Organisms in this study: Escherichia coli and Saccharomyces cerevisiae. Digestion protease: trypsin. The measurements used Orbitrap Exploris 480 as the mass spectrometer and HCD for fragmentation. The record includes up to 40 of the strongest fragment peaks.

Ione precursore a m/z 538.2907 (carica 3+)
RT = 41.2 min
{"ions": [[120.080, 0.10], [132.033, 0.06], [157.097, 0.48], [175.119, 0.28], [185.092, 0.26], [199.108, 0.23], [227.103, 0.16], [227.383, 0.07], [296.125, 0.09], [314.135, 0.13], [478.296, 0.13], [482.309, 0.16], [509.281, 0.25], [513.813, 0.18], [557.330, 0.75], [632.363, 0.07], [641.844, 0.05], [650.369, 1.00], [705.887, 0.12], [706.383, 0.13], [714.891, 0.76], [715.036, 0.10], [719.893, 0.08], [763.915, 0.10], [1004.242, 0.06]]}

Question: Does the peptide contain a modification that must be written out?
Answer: No reportable modification.

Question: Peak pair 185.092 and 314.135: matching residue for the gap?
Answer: The residue matching the gap of 129.043 is glutamate (E), residue mass 129.043.

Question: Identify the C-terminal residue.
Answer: The residue is arginine (R).

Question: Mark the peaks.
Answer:
120.080  immonium F
157.097  a2
175.119  y1
185.092  b2
199.108  internal-PE-CO
227.103  internal-PE
296.125  b3-H2O
314.135  b3
478.296  y8 2+
482.309  y4
509.281  y13 3+
513.813  y9 2+
557.330  y10 2+
650.369  y11 2+
705.887  y12-H2O 2+
706.383  y12-NH3 2+
714.891  y12 2+

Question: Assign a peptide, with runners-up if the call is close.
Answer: SPEWSAFGIRPPLR
Reliability: secure
Could also be: none close